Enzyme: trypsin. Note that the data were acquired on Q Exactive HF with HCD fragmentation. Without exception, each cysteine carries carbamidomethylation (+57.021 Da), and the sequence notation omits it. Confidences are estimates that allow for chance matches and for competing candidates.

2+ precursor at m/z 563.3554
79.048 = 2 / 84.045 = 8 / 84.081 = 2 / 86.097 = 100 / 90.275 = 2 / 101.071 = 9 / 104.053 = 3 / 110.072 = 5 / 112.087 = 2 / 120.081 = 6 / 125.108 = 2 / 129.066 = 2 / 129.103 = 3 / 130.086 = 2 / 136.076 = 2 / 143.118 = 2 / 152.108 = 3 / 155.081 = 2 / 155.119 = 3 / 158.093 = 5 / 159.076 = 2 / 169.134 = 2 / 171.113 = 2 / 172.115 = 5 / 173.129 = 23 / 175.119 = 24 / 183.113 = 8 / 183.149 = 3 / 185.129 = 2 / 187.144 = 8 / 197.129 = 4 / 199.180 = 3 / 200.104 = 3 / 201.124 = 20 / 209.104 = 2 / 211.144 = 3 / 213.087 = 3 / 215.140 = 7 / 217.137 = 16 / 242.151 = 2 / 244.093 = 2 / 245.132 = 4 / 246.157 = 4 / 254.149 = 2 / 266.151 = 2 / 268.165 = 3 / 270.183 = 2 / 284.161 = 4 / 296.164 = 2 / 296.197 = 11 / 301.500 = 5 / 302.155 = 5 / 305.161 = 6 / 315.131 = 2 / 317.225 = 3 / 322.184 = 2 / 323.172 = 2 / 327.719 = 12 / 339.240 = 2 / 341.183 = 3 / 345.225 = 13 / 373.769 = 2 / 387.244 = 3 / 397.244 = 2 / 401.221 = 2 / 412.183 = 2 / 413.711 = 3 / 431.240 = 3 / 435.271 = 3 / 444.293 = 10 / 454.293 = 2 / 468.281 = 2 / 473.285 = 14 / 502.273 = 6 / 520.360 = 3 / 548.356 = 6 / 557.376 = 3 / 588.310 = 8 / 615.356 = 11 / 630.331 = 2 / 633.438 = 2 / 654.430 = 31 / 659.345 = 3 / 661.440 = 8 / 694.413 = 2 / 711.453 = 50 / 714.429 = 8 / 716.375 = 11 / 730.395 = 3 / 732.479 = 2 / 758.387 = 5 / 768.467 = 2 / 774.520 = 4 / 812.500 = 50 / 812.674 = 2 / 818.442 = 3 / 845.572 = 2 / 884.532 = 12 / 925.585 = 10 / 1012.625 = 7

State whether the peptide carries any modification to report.
No modifications to list.

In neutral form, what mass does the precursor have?
With 1.00728 as the proton mass, (m/z − 1.00728) × 2 = 1124.696 Da.

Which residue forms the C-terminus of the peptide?
It is arginine (R).

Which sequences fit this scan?
#1 LSLTGPLVVAR [near certain, 99%]

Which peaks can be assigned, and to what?
L/I immonium = 86.097 | R-NH3 immonium = 112.087 | int. VA-CO = 143.118 | int. GP = 155.081 | y1-NH3 = 158.093 | int. TG = 159.076 | int. VA = 171.113 | a2 = 173.129 | y1 = 175.119 | b2-H2O = 183.113 | int. PL-CO = 183.149 | int. LT-CO = 187.144 | int. LT-H2O = 197.129 | b2 = 201.124 | int. PL = 211.144 | int. LT = 215.140 | y2 = 246.157 | int. GPL = 268.165 | int. VVA = 270.183 | b3-H2O = 296.197 | y6++ = 327.719 | y3 = 345.225 | b4-H2O = 397.244 | y4 = 444.293 | y9-H2O++ = 454.293 | y5 = 557.376 | y6 = 654.430 | y7 = 711.453 | y8 = 812.500 | y9 = 925.585 | y10 = 1012.625

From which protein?
Fumarate hydratase class I (OGH68_23660, A0ABY6IAZ1), residues 383 to 393.

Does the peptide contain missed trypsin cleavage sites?
No, none.

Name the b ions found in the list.
b2.